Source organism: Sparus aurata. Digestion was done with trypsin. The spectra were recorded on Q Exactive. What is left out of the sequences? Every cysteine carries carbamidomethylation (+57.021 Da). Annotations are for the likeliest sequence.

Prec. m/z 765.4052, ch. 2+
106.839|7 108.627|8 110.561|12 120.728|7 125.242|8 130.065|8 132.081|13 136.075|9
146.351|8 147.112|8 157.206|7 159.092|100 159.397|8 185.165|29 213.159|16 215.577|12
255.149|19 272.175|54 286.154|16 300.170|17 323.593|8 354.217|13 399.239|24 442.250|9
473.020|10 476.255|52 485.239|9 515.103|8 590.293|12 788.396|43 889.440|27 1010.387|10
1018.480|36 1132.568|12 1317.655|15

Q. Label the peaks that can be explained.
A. 147.11 y1, 476.26 y4, 590.29 y5, 788.40 y7, 889.44 y8, 1018.48 y9, 1317.66 y11, 213.16 b2, 399.24 b3, 185.17 a2, 272.18 internal WI-CO, 286.15 internal VW, 300.17 internal WI, 159.09 imm W

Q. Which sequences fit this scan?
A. {"LVWIETPTNPTMK": 0.99}

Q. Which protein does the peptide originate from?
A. Cystathionine gamma-lyase (CTH, A0A671Z3D7), residues 157 to 169.

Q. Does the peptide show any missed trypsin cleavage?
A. No missed sites.

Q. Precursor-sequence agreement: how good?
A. The calculated m/z equals 765.4053; accordingly, the error equals -0.1 ppm.